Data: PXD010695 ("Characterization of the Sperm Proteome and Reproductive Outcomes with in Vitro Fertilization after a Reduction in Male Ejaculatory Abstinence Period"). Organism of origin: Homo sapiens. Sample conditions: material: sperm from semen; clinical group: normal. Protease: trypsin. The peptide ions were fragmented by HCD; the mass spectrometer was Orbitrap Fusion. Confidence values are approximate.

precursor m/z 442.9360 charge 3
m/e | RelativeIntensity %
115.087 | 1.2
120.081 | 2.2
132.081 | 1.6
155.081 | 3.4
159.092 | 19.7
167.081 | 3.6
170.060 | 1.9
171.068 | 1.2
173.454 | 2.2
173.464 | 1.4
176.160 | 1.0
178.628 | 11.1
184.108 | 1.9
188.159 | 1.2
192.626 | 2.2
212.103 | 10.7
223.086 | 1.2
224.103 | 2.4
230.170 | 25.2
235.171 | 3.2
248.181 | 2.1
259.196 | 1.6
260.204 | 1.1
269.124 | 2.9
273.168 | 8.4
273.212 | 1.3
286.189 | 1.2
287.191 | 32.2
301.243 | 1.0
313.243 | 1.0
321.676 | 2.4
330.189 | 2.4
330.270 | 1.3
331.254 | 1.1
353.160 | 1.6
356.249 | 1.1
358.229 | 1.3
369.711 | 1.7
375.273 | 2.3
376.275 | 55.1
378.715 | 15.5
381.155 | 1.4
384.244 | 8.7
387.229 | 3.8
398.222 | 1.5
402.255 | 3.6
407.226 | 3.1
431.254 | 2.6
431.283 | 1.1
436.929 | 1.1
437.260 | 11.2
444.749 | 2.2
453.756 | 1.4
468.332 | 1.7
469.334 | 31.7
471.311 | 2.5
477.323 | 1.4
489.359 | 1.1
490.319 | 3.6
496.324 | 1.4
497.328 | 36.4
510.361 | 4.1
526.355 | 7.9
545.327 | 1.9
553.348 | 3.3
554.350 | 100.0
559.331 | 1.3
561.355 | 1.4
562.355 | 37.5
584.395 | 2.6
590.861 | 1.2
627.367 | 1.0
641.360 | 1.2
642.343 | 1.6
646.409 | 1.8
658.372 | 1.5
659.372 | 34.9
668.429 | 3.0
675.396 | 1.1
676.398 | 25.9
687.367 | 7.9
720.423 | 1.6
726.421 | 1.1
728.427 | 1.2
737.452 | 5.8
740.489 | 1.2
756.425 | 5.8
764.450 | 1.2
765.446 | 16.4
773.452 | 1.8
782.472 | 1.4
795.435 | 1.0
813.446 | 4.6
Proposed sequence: (+229.16)-GPLGPNWK(+229.16) (secure)
Modifications: a TMT 6/10/11-plex tag on the N-terminus and a TMT 6/10/11-plex tag on K8; Calculated mass: 1325.7862 Da; Mass error: +0.0 ppm; Explained intensity: 81%; Bonds covered: 7 of 7; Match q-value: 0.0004
Fragment annotation:
  155.081 internal GP
  159.092 imm. W
  184.108 internal PN-CO
  212.103 internal PN
  230.170 tag ion
  259.196 a1
  269.124 internal GPN
  273.168 y2-NH3++
  287.191 b1
  330.189 y3-NH3++
  356.249 a2
  376.275 y1
  378.715 y4-NH3++
  384.244 b2
  387.229 y4++
  407.226 y5-NH3++
  436.929 p-H2O+++
  437.260 p-NH3+++
  469.334 a3
  497.328 b3
  526.355 a4
  545.327 y2-NH3
  554.350 b4
  562.355 y2
  659.372 y3-NH3
  676.398 y3
  737.452 a6
  756.425 y4-NH3
  765.446 b6
  773.452 y4
  813.446 y5-NH3